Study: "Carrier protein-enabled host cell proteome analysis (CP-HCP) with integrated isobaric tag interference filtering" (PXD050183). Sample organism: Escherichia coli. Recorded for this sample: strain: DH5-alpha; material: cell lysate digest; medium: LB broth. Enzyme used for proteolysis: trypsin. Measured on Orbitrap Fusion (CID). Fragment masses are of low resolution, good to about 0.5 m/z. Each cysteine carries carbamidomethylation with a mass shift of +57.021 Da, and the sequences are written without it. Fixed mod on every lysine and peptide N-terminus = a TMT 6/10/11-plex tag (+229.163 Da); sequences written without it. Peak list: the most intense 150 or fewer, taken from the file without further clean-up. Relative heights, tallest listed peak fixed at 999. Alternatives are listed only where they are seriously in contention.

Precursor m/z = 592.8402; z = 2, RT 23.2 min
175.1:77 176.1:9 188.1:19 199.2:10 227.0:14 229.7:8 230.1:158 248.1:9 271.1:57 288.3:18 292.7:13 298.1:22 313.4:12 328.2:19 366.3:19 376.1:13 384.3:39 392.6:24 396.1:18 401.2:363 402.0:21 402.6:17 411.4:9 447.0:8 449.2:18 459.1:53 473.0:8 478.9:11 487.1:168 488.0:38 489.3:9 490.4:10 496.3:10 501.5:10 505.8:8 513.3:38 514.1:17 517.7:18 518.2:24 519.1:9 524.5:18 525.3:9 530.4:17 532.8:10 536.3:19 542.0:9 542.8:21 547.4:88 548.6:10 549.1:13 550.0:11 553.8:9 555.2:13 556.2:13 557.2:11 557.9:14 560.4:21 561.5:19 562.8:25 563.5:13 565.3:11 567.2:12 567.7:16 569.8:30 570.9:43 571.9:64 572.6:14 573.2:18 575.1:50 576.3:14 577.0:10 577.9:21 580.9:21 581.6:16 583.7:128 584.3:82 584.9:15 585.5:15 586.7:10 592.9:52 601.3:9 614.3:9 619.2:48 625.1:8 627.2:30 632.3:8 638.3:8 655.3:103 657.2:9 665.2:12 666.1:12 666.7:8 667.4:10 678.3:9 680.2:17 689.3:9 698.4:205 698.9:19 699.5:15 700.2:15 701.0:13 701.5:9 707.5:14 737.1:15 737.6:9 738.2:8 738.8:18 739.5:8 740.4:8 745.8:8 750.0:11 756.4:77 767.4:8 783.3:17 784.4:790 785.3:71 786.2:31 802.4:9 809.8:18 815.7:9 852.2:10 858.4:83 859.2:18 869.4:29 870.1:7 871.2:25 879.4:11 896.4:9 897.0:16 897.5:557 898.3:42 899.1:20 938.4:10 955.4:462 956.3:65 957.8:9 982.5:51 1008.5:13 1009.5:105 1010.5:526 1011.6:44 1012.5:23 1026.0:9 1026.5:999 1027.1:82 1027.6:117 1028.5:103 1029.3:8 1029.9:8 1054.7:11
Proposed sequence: PCPAELLR
Conf.: 0.99
PTMs: only the fixed ones; Chemical formula: C49[13C]4H90N13[15N]O14S; Theoretical neutral mass: 1183.6586 Da; Precursor mass error: +6.1 ppm; Bond coverage: 7 of 7; Residues whose order the peaks leave open: none
Ions assigned:
y1: 175.1
y2-17: 271.1
y3-17: 384.3
y3: 401.2
b2: 487.1
b2 iso1: 488.0
y4-17: 513.3
y4-17 iso1: 514.1
parent-18(2+): 583.7
b3: 584.3
b4: 655.3
y6: 698.4
a5: 756.4
b5: 784.4
b5 iso1: 785.3
y7: 858.4
y7 iso1: 859.2
b6: 897.5
b6 iso1: 898.3
a7: 982.5
b7: 1010.5
b7 iso1: 1011.6